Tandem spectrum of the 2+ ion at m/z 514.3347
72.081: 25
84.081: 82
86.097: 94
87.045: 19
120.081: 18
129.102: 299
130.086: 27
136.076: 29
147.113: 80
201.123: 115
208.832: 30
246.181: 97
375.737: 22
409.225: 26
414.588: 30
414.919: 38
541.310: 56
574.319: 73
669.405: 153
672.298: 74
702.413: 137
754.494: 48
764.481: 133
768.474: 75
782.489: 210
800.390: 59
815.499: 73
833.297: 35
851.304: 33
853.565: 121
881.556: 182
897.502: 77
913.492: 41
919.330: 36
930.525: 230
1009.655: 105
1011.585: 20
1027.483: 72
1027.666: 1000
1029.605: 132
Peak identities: y1+ at 147.11; y2+ at 246.18; b5+ at 541.31; b6+ at 669.41; b7+ at 782.49; b8+ at 881.56; y1-H2O+ at 129.10; y1-NH3+ at 130.09; b7-H2O+ at 764.48; a7+ at 754.49; a8+ at 853.57; precursor+ at 1027.67; immonium V at 72.08; immonium K-NH3 at 84.08; immonium L/I at 86.10
Top candidate: DRGVLKIVK
Match confidence: 45%
Other contenders: SRSPLKIVK (35%); LSALRQLVK (10%)
More than one sequence is compatible with the scan.

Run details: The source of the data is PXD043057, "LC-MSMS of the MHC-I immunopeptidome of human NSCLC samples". Taxonomy: Homo sapiens. No enzymatic digestion preceded the measurement of these peptides. The mass spectrometer used for acquisition was orbitrap.